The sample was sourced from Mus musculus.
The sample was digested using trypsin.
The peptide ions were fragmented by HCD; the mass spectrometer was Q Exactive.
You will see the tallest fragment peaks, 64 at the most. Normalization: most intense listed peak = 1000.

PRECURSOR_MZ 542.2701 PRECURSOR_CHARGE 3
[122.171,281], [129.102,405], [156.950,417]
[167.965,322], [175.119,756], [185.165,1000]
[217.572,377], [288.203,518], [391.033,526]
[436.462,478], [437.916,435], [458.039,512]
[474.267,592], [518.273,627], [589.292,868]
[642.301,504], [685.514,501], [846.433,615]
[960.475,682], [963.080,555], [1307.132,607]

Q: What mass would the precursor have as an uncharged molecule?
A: By the relation M = (m/z − 1.00728) × 3, M is 1623.788 Da.

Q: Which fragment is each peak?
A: y1 at 175.119, y2 at 288.203, y4 at 474.267, y5 at 589.292, y7 at 846.433, y8 at 960.475, y11++ at 642.301, a2 at 185.165

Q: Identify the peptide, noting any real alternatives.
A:
  VLEDAHNKEN(+0.98)GELR - 0.99